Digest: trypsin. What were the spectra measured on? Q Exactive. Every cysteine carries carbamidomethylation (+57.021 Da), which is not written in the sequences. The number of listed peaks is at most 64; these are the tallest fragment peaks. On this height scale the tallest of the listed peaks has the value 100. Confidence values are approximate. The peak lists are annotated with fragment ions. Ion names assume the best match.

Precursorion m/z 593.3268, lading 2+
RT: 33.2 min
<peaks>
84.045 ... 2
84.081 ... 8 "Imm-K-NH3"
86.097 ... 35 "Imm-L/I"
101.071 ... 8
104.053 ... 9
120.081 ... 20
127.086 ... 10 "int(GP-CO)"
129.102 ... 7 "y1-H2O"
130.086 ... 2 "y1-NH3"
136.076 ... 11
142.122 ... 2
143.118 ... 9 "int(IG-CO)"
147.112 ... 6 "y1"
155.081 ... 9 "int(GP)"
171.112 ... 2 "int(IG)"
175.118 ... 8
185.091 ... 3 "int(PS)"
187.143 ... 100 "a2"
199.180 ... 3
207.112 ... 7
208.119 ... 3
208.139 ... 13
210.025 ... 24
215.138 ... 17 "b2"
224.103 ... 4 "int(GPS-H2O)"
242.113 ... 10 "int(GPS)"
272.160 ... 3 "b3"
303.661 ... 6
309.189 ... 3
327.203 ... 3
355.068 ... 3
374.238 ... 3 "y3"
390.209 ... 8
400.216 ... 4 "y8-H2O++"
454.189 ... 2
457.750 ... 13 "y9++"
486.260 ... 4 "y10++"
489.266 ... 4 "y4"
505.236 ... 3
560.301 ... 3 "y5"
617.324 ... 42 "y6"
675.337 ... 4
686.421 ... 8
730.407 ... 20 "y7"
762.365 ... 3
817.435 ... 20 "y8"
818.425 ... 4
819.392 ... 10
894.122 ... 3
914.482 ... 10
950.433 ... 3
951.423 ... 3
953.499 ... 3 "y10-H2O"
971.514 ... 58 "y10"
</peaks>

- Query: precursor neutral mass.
  1184.639 Da; that is (m/z − 1.00728) times 2.

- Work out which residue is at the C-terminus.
  K = lysine.

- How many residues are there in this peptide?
  12 residues.

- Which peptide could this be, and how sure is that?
  TIGPSLGADNIK [confident, 99%]

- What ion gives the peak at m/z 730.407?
  The m/z 730.407 peak is y7, meaning the last 7 residues (LGADNIK), charge 1+.

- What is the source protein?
  Protein translocase subunit SecD (secD, A0AA88Z054, Burkholderia cepacia), residues 435 to 446; it is shared, with other genes numbering 1.

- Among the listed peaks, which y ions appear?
  y1, y3, y4, y5, y6, y7, y8, y9 and y10.